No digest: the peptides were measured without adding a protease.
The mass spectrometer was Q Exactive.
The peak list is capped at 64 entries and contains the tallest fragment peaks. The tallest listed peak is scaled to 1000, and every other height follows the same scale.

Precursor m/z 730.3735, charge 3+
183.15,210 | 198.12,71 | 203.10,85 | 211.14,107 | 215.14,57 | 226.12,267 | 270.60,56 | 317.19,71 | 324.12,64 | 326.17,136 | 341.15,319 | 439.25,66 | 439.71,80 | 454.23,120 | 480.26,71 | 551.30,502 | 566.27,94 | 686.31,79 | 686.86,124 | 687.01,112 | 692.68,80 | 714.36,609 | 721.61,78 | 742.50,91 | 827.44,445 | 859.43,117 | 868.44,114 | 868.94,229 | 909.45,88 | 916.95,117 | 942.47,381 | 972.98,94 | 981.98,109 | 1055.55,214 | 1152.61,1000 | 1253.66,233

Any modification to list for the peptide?
Nope.

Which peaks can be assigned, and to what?
317.19,y3
480.26,y4
551.30,y5
714.36,y6
827.44,y7
942.47,y8
1055.55,y9
1152.61,y10
1253.66,y11
868.44,y15 2+
692.68,y18 3+
211.14,b2
454.23,b4
686.86,y12-H2O 2+
859.43,y15-H2O 2+
916.95,y16-H2O 2+
183.15,a2
198.12,PQ-CO internal
226.12,PQ internal
326.17,PLD internal
341.15,PQD internal
439.25,PLDL internal
686.31,PQDPTF internal
868.94,y15 2+ M+1

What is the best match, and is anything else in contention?
  LPQDPTFHTPLDLYAYARA (almost certain)